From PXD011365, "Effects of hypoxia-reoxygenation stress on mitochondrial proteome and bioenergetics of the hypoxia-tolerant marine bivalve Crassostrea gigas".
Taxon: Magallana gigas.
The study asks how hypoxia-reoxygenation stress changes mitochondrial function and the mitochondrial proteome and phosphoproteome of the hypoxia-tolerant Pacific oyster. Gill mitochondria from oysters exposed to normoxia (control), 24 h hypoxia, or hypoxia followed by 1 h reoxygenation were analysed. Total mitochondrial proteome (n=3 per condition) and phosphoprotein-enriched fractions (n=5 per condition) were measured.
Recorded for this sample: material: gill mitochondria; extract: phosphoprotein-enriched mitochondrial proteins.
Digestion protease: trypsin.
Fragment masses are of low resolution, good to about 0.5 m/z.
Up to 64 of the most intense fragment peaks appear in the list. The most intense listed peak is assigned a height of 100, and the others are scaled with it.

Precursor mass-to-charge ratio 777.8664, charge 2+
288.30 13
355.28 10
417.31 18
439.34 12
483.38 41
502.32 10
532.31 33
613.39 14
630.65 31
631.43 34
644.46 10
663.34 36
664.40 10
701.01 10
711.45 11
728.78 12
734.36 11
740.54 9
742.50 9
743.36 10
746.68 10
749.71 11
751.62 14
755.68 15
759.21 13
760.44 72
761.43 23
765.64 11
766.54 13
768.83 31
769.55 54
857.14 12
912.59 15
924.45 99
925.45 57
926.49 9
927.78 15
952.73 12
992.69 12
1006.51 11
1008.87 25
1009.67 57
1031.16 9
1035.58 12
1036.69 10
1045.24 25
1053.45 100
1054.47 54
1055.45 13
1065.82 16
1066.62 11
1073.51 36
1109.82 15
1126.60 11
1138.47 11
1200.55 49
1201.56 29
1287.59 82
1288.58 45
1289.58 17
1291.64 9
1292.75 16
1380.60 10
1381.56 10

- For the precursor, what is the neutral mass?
  1553.718 Da [(m/z − 1.00728) × 2].

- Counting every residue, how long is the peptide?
  A total of 13 residues.

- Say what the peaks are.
  288.30 = y2; 355.28 = b4; 417.31 = y3; 502.32 = b5; 532.31 = y4; 613.39 = b6-H2O; 631.43 = b6; 644.46 = y10²⁺; 663.34 = y5; 664.40 = y5 iso1; 701.01 = y11²⁺; 760.44 = b7-H2O or y6-NH3; 768.83 = parent-H2O²⁺; 924.45 = y7; 925.45 = y7 iso1; 1006.51 = b9-NH3; 1053.45 = y8; 1054.47 = y8 iso1; 1138.47 = b10; 1200.55 = y9; 1201.56 = y9 iso1; 1287.59 = y10; 1288.58 = y10 iso1; 1380.60 = b12; 1381.56 = b12 iso1

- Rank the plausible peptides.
  GPISFEFNMDEIR, high, 99%

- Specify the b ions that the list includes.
  b4, b5, b6, b10 and b12.

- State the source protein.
  CD109 antigen (CGI_10023706, K1QTV1), residues 715 to 727; the same sequence is also encoded elsewhere (other genes: 1).